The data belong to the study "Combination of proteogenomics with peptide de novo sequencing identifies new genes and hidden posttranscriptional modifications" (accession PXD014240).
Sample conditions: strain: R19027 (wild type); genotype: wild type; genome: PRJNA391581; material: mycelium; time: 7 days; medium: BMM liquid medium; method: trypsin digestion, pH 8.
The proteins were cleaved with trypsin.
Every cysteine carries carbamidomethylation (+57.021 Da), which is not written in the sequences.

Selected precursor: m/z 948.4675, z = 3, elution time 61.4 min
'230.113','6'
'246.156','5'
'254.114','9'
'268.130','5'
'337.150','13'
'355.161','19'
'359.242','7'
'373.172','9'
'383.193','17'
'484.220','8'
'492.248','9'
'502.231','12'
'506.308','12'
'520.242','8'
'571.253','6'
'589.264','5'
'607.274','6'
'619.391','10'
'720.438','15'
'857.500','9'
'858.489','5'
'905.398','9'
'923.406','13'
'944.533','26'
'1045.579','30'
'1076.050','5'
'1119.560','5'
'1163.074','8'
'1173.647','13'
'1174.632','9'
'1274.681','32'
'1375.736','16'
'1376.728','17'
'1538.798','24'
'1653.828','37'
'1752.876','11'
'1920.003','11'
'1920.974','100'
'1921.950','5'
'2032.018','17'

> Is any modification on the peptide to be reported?
Nope.

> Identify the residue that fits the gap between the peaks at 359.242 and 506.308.
It works out to 147.066, which fits phenylalanine (F) (residue mass 147.068).

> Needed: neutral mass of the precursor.
Taking the proton mass 1.00728 off the m/z and then multiplying by 3 gives 2842.381 Da.

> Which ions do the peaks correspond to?
1920.97: y17
1653.83: y14
1274.68: y11
1045.58: y9
944.53: y8
1538.80: y13
355.16: b4-H2O
383.19: internal-PAVD
1376.73: y12 iso1
2032.02: y18-NH3
1375.74: y12
720.44: y6
1173.65: y10
923.41: b9
502.23: b5-H2O
506.31: y4
1752.88: y15
619.39: y5
492.25: a5
857.50: y7
254.11: b3-H2O
905.40: b9-H2O
373.17: b4
520.24: b5
359.24: y3
230.11: internal-TQ
607.27: b6
589.26: b6-H2O
246.16: y2

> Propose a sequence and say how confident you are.
SPSTFSSTQPAVDYTTQTSHTLFLAR (99%)

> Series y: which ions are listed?
y2, y3, y4, y5, y6, y7, y8, y9, y10, y11, y12, y13, y14, y15 and y17.